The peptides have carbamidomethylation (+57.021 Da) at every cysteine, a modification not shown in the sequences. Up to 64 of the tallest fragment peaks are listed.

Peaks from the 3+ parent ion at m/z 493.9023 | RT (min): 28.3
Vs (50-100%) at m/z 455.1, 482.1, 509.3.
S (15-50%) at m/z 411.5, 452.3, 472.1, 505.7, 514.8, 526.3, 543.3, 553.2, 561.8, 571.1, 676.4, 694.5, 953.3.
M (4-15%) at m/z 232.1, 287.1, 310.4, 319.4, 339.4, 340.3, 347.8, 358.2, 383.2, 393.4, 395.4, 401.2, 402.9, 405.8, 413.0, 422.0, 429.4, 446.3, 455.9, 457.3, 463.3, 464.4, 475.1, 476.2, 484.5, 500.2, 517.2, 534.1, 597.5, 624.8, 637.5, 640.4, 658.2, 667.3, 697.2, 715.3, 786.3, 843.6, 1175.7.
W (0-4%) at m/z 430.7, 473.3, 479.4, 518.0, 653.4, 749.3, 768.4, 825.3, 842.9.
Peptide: GAGTAAAASGAGQGGYGR, probability 99%
Elemental formula: C59H94N22O23 | Backbone bonds with an ion: 14 of 17 | From protein: Major ampullate spidroin 1A variant 1 (MaSp1A1, A0A8X6QZS4) | Protein positions: 188-205 | Protein's organism: Nephila pilipes | Observed mass: 1478.685 Da | Residues whose order the peaks leave open: G1-T4
Matched peaks:
y2	232.1
b4	287.1
y6 2+	319.4
y7 2+	347.8
b5 or b10 2+	358.2
y8 2+	383.2
y3	395.4
a6	401.2
y9 2+	411.5
b6	429.4
y4	452.3
y10 2+	455.1
b7	500.2
b14-H2O 2+	505.7
y5	509.3
b14 2+	514.8
y12 2+	526.3
b15 2+ or a8	543.3
y13 2+	561.8
b8	571.1
y14 2+	597.5
b16 2+	624.8
y6	637.5
b9-H2O	640.4
b17 2+	653.4
b9	658.2
y16 2+ or y7-H2O	676.4
y7	694.5
b10	715.3
b11-H2O	768.4
b11	786.3
b12	843.6

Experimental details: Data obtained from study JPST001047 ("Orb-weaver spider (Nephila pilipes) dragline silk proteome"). Sample species: Nephila pilipes. Sample conditions: material: dragline silk. The enzyme used for digestion was trypsin. Mass spectrometer used: LTQ Orbitrap. Fragment m/z values are accurate only to about 0.5.